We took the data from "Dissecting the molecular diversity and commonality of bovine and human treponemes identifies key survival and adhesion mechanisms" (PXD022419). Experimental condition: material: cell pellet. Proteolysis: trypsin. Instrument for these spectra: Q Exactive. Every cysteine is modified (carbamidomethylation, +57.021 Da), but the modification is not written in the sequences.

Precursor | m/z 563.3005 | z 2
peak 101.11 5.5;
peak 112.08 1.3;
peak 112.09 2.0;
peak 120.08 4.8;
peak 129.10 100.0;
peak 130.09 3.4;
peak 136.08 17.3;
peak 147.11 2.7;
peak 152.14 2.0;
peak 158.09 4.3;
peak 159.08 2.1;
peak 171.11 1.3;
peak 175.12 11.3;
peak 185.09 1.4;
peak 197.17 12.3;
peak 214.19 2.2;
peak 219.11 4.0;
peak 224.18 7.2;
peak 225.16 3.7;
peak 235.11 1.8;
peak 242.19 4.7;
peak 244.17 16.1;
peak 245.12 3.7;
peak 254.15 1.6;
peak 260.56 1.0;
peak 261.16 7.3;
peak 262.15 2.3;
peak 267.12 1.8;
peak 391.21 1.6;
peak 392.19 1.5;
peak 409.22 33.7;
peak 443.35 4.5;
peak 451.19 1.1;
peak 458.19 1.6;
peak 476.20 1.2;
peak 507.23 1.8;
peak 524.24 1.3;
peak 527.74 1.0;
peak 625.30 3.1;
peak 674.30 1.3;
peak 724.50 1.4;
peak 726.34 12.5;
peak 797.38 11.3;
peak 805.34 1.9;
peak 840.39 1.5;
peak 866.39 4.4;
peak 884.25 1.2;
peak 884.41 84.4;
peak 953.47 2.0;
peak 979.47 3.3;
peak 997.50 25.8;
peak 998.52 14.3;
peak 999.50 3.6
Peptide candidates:
1. KLSATTDFSR - 0.99
Modifications: none
Molecular formula: C48H80N14O17
Backbone bonds with an ion: 9 of 9
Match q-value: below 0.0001
Fragment annotation: a1 101.11, immonium R-NH3 112.09, immonium F 120.08, y1-NH3 158.09, internal SA 159.08, y1 175.12, a2 214.19, b2-H2O 224.18, b2-NH3 225.16, internal FS 235.11, b2 242.19, y2-NH3 245.12, y2 262.15, y3-H2O 391.21, y3-NH3 392.19, y3 409.22, internal TDFS 451.19, y4-NH3 507.23, y4 524.24, y5 625.30, y6 726.34, y7 797.38, y8-H2O 866.39, y8 884.41, y9-H2O 979.47, y9 997.50